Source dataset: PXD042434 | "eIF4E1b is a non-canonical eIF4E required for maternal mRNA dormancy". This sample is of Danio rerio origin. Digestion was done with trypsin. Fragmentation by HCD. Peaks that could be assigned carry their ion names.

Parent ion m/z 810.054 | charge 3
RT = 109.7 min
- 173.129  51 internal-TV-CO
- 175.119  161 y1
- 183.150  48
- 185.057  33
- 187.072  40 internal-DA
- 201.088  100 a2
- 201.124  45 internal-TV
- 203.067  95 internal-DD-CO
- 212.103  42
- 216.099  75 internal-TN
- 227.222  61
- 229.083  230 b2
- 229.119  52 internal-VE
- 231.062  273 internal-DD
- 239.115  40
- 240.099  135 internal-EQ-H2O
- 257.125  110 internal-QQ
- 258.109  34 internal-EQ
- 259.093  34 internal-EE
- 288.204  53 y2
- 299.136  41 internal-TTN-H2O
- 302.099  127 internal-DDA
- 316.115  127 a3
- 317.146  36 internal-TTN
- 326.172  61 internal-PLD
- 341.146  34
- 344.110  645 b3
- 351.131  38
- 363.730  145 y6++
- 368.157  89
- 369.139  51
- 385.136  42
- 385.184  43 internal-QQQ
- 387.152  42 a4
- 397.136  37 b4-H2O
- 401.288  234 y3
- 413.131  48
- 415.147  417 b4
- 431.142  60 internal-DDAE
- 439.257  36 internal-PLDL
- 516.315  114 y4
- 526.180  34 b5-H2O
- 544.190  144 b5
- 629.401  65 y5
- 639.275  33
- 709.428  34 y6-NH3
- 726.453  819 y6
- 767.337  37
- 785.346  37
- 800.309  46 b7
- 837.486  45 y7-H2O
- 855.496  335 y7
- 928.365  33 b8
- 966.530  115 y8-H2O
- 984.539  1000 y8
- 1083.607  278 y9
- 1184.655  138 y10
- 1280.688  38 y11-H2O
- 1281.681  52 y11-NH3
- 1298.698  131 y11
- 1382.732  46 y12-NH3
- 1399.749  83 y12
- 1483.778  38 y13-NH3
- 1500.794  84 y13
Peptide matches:
- (+42.01)-ADDAEQQQTTNTVEEPLDLIR (0.99)
Molecular formula: C100H162N28O42; Calculated monoisotopic mass: 2427.1401 Da; Matched intensity: 92%; Backbone bonds with an ion: 18 of 20; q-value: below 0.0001; Protein match: U6 snRNA-associated Sm-like protein LSm3 (lsm3, E7EZE6); Protein's organism: Danio rerio; Order not shown by the fragments: A1-D2